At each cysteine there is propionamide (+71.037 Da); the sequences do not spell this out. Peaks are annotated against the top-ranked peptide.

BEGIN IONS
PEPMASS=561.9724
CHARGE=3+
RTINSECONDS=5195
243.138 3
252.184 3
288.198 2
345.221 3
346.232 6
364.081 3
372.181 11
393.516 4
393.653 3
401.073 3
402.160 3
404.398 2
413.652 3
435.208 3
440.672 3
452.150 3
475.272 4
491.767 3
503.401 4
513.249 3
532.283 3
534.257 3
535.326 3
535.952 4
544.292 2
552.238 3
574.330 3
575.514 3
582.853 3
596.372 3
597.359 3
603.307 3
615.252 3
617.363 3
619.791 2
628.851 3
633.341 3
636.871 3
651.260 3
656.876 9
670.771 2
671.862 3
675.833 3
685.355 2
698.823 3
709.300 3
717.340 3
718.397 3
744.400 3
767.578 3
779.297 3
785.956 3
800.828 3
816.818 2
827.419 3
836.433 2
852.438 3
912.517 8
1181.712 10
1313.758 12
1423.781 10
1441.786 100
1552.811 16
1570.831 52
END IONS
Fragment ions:
ion	m/z
y2+	288.198
y3+	345.221
y5+	603.307
y8+	912.517
y10+	1181.712
y11++	656.876
y12+	1441.786
y13+	1570.831
b2+	243.138
b3+	372.181
b8++	491.767
y6-NH3+	685.355
y12-H2O+	1423.781
y13-H2O+	1552.811
b7-NH3+	852.438
ID: LEEMLRPLVEEGLR - 0.99
Share of listed intensity explained: 61% | Bonds covered: 9 of 13 | Protein match: Delta-aminolevulinic acid dehydratase (ALAD, P13716) | Species: Homo sapiens | Measured neutral mass: 1682.895 Da | Order not fixed by the main ion series: L5-R6, P7-L8, L13-R14

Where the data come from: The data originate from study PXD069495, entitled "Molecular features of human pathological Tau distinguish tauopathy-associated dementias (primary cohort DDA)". Sample: Homo sapiens. Conditions of this sample: material: cerebral cortex; clinical group: Alzheimer disease; extract: sarkosyl-insoluble fraction. The enzyme used for digestion was trypsin. Tandem mass spectra were obtained on timsTOF Pro.